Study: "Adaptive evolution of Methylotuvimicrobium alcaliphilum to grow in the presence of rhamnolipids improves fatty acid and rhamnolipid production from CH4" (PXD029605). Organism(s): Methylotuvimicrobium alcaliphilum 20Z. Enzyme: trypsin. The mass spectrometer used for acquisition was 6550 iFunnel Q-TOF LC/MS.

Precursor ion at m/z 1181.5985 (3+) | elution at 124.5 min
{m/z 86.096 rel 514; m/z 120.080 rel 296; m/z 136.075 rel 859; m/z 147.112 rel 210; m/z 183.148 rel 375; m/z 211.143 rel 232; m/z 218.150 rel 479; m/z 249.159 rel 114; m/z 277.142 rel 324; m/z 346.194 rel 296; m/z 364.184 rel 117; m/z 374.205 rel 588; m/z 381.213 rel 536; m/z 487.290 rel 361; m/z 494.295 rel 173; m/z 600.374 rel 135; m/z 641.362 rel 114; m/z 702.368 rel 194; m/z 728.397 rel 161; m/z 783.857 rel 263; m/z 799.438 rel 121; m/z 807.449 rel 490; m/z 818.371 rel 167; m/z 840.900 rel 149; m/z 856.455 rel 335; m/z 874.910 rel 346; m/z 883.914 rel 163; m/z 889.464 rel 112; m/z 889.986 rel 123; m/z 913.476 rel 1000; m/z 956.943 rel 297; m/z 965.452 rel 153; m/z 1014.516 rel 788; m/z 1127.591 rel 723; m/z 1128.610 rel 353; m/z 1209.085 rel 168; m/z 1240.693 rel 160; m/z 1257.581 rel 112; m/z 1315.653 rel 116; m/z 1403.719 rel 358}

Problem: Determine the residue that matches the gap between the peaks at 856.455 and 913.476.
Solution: The interval measures 57.021 and matches glycine (G), residue mass 57.021.

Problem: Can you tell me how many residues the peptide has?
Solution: Peptide length = 31 residues.

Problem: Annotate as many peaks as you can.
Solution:
913.476  y9+
136.075  imm. Y
1014.516  y10+
374.205  int YPI
381.213  y3+
86.096  imm. L/I
807.449  y15++
218.150  y2+
183.148  int PI-CO
487.290  int PIYI
874.910  b15-H2O++
856.455  y8+
120.080  imm. F
783.857  b13++
211.143  int PI
147.112  y1+
494.295  y4+
883.914  b15++
728.397  y6+
1240.693  y12+
965.452  b16++
600.374  int PIYII
799.438  y7+
364.184  y3-NH3+
1315.653  b22++
641.362  y5+

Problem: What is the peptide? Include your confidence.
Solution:
- DTDFTPSHIIEFYLSYPIYIITGGASFLYAK (prob. 98%)

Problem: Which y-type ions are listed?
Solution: y1, y2, y3, y4, y5, y6, y7, y8, y9, y10, y12 and y15.

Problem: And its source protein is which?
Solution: Particulate methane monooxygenase, C subunit (pmoC, G4SZ62), residues 138 to 168.